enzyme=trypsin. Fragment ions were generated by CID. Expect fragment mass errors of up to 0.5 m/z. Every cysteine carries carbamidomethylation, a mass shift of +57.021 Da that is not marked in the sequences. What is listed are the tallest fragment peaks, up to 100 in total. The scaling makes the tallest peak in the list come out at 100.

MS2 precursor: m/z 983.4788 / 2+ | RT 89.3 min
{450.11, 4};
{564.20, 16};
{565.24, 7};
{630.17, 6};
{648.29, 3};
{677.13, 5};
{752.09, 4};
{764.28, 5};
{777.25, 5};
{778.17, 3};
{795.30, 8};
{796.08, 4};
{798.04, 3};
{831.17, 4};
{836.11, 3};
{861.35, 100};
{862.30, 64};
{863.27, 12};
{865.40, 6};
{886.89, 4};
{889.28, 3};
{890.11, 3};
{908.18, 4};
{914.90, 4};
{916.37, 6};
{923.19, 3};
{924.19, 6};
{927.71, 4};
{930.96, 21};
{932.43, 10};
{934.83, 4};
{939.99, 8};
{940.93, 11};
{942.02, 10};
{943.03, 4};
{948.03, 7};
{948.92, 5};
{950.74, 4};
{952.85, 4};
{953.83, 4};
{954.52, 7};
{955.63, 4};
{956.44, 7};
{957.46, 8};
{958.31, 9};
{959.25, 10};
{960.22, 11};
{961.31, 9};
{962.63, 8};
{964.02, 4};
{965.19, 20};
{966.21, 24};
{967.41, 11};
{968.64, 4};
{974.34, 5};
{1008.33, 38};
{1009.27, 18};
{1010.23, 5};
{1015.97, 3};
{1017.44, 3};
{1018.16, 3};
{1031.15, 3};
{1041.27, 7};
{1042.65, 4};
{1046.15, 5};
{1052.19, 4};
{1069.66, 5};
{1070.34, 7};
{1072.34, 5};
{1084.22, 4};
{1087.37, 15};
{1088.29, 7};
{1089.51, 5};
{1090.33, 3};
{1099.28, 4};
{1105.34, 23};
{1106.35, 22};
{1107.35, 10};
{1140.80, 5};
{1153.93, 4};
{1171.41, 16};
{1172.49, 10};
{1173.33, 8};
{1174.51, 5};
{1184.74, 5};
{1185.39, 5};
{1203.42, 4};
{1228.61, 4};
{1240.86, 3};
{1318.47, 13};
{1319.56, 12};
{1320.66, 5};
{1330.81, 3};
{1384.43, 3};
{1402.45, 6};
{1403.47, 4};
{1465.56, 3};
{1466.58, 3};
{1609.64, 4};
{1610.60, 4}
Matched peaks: 450.11 y3 +FQR; 564.20 y4 +N; 764.28 y6 +SL; 861.35 y7 +P; 1008.33 y8 +F; 1171.41 y9 +Y; 1318.47 y10 +F; 1465.56 y11 +F; 1609.64 y13 +GS; 648.29 b6; 795.30 b7 +F; 958.31 b8 +Y; 1105.34 b9 +F; 1402.45 b12 +PSL; 630.17 b6-H2O; 777.25 b7-H2O; 1087.37 b9-H2O; 1185.39 b10-NH3; 1384.43 b12-H2O; 565.24 y4 iso1; 862.30 y7 iso1; 1009.27 y8 iso1; 1172.49 y9 iso1; 1319.56 y10 iso1; 1403.47 b12 iso1; 1466.58 y11 iso1; 1610.60 y13 iso1
Best candidate: DQIGSFFYFPSLNFQR 0.95
Mass error: +0.5 ppm
Explained intensity: 47%
Order not shown by the fragments: D1-I3, G4-S5, S11-L12, F14-R16